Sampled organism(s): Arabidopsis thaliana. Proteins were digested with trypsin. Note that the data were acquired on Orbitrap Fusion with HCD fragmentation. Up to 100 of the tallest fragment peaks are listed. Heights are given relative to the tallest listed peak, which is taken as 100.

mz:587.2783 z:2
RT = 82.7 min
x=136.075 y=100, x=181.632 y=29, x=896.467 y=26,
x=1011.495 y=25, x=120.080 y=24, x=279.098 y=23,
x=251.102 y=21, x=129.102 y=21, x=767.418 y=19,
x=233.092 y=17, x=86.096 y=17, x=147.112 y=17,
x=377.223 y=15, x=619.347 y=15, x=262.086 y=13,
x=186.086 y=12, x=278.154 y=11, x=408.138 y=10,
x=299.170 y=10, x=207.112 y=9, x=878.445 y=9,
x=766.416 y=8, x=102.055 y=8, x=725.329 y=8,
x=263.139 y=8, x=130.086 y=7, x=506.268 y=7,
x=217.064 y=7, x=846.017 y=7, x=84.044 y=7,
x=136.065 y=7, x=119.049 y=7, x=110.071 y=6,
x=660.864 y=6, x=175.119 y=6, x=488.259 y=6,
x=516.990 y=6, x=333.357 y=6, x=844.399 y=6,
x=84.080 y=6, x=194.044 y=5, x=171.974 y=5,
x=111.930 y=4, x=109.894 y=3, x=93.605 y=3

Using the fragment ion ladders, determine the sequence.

The precursor appears at m/z 587.2783 with charge 2+; its neutral mass is 1172.542 Da.

Stepping through the y ions from the C-terminus, beginning from water plus a proton (19.018):
y1 147.112: +128.094 = K
y2 278.154: +131.042 = M
y3 377.223: +99.069 = V
y4 506.268: +129.045 = E
y5 619.347: +113.079 = L/I
y6 766.416: +147.069 = F
Last y -> MH+ (whole peptide): 407.13 = a stretch of undetermined residues

The b ions, taken from the N-terminus, build up from a proton (1.007):
b2 279.098: +278.091 = a gap that fits D + Y, or F + M, or M + M(+15.99) (order open)
b3 408.138: +129.040 = E

These steps get as far as <278.091>EFLEVMK, leaving the gaps open. L stands for leucine or isoleucine, which have the same mass.

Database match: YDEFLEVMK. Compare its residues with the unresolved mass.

278.091 = YD (calculated 278.090)
Total: 1172.542 Da calculated, 1172.542 Da from the precursor.

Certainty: secure
Identified fragments: 84.044 [immonium E-H2O], 84.080 [immonium K-NH3], 86.096 [immonium L/I], 102.055 [immonium E], 120.080 [immonium F], 129.102 [y1-H2O], 130.086 [y1-NH3], 136.075 [immonium Y], 147.112 [y1], 251.102 [a2], 278.154 [y2], 279.098 [b2], 377.223 [y3], 408.138 [b3], 488.259 [y4-H2O], 506.268 [y4], 619.347 [y5], 766.416 [y6], 878.445 [y7-NH3]